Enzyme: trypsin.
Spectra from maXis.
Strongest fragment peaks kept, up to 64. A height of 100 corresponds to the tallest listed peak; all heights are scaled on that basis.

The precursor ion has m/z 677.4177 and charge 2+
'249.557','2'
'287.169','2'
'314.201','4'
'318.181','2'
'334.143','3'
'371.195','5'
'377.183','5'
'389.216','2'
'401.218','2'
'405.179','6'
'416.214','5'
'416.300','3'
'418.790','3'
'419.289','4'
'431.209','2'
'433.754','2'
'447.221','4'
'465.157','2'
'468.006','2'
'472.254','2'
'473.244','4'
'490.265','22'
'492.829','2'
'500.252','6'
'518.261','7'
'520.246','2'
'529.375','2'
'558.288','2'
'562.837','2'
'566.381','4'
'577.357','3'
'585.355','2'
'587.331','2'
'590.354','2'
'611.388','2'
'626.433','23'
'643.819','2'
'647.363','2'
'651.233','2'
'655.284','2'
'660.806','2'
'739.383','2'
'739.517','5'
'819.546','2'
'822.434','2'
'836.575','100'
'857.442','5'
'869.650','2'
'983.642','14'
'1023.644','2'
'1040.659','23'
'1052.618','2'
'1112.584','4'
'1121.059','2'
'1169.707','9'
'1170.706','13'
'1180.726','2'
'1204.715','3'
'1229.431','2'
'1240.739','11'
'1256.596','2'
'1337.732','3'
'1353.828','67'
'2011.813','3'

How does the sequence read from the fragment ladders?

The neutral mass calculated from the precursor m/z 677.4177 and charge 2+ is 1352.821 Da.

y ions, from the C-terminus, starting at water plus a proton (19.018):
y(n) 416.300: +397.282 = a gap of unknown composition
y(n) 529.375: +113.075 = L/I
y(n) 626.433: +97.058 = P
y(n) 739.517: +113.084 = L/I
y(n) 836.575: +97.058 = P
y(n) 983.642: +147.067 = F
y(n) 1040.659: +57.017 = G
y(n) 1169.707: +129.048 = E
y(n) 1240.739: +71.032 = A
From the final y ion to the full peptide (MH+): 113.09 = L/I

b ladder as read from the N-terminus, with a proton (1.007) as the base:
b(n) 371.195: +370.188 = a gap of unknown composition
b(n) 518.261: +147.066 = F

What the steps support is LAEGFPLPL(397.282 Da); they leave the rest open. L stands for leucine or isoleucine, which have the same mass.

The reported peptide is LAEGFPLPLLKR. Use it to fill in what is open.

397.282 = LKR (calculated 397.280)
Calculated mass 1352.818 Da; observed 1352.821 Da.

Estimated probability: 0.99
Annotated peaks:
mz,ion
371.195,b4
405.179,AEGF internal
416.300,y3
418.790,y7^2+
490.265,a5
500.252,b5-H2O
518.261,b5
529.375,y4
585.355,y10^2+
590.354,b11^2+
626.433,y5
739.517,y6
819.546,y7-NH3
836.575,y7
983.642,y8
1023.644,y9-NH3
1040.659,y9
1169.707,y10
1170.706,y10 M+1
1240.739,y11
1353.828,precursor